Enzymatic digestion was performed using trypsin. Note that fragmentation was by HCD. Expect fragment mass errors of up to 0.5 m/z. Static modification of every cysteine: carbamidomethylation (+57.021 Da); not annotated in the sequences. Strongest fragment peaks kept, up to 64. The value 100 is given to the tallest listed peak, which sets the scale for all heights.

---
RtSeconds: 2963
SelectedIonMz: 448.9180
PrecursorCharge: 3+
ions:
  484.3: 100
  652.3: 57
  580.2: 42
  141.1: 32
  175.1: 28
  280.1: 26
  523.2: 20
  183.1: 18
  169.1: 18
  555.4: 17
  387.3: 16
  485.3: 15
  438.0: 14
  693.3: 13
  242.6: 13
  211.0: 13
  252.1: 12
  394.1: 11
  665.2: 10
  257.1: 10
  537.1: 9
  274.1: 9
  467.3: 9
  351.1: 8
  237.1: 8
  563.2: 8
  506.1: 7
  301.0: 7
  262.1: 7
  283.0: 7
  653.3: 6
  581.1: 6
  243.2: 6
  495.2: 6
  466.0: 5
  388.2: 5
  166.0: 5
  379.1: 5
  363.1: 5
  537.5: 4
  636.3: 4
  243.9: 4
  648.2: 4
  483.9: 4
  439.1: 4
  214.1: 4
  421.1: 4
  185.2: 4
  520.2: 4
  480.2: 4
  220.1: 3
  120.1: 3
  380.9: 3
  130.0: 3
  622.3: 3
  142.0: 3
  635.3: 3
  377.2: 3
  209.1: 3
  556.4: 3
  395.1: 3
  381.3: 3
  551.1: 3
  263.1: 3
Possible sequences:
1. [Carbamyl]-VHNEGLPAPIVR (0.90)
Chemical formula: C59H97N19O17; Share of listed intensity explained: 61%; Backbone bonds with an ion: 10 of 11; Observed mass: 1343.732 Da
Peak annotations: 175.1 -> y1, 274.1 -> y2, 387.3 -> y3, 484.3 -> y4, 242.6 -> y4^2+, 555.4 -> y5, 652.3 -> y6, 280.1 -> b2, 394.1 -> b3, 523.2 -> b4, 580.2 -> b5, 693.3 -> b6, 257.1 -> y2-NH3, 563.2 -> b5-NH3, 252.1 -> a2, 467.3 -> y4-NH3 or y9-H2O^2+, 388.2 -> y3 M+1, 395.1 -> b3 M+1, 485.3 -> y4 M+1, 556.4 -> y5 M+1, 581.1 -> b5 M+1, 653.3 -> y6 M+1